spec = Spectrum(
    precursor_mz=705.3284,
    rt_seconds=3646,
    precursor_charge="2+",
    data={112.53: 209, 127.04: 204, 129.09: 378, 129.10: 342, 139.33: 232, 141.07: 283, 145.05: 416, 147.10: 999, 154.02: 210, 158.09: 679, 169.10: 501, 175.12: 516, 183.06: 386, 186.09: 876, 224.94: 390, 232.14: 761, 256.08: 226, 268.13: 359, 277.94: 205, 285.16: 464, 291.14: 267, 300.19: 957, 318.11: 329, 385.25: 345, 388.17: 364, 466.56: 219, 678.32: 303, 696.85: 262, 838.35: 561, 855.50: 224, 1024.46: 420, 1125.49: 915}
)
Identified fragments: {"158.09": "a2", "175.12": "y1", "186.09": "b2", "232.14": "y2", "268.13": "b3-NH3", "285.16": "b3", "678.32": "y6", "838.35": "y7", "1024.46": "y9", "1125.49": "y10"}
Leading candidate: NAVTSVC[Carbamidomethyl]FSPDGR
Confidence: 0.99
Competing matches: none
Modifications: carbamidomethylation on C7; Elemental formula: C58H92N18O21S; Calculated mass: 1408.6405 Da; Precursor mass error: +1.2 ppm; Explained intensity: 42%; Bonds covered: 7 of 12; From protein: Uncharacterized protein (CHLRE_08g364000v5, A0A2K3DGQ3); Neutral mass: 1408.642 Da; Order not fixed by the main ion series: N1-A2, S5-V6, F8-D11

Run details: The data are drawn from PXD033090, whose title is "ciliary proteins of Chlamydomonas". Organism of origin: Chlamydomonas reinhardtii. The sample: strain: 21gr (CC-1690, mt+); genotype: wild type; material: cilia. Digestion: trypsin. Note that the data were acquired on Q Exactive HF with HCD fragmentation.